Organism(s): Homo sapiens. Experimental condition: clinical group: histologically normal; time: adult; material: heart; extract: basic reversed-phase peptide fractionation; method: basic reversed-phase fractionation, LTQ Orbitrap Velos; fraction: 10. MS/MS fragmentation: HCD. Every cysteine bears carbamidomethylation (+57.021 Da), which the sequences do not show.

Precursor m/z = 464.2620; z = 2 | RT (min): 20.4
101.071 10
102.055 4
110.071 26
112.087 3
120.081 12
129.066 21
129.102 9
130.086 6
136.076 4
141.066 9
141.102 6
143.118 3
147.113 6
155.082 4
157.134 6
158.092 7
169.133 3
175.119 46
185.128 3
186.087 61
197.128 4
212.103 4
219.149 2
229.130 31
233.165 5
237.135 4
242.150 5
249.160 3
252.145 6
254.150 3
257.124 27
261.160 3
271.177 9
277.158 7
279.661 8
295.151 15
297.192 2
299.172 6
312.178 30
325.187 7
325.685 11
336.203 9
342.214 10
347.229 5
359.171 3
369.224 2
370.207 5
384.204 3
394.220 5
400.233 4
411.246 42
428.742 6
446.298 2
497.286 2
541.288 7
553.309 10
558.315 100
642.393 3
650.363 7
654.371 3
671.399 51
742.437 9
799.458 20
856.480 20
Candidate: AGGALFVHR
ID confidence: confident
PTMs: none | Chemical formula: C42H66N14O10 | Calculated mass: 926.5086 Da | Precursor error: +0.9 ppm | Bond coverage: 8 of 8 | Source protein: NADH dehydrogenase [ubiquinone] flavoprotein 2, mitochondrial (NDUFV2, P19404) | Position in protein: 34-42 | Protein's organism: Homo sapiens | Precursor neutral mass: 926.509 Da
Fragment annotation:
a2	101.071
imm. H	110.071
imm. R-NH3	112.087
imm. F	120.081
b2	129.066
internal AL-CO	157.134
a3	158.092
y1	175.119
internal AL	185.128
b3	186.087
a4	229.130
internal LF-CO	233.165
internal VH	237.135
internal GAL	242.150
b4	257.124
internal LF	261.160
y4 2+	279.661
y2-NH3	295.151
internal GGAL	299.172
y2	312.178
y5 2+	336.203
a5	342.214
b5	370.207
internal FVH	384.204
y3-NH3	394.220
y7 2+	400.233
y3	411.246
y8 2+	428.742
internal LFVH	497.286
y4-NH3	541.288
y4	558.315
y5-NH3	654.371
y5	671.399
y6	742.437
y7	799.458
y8	856.480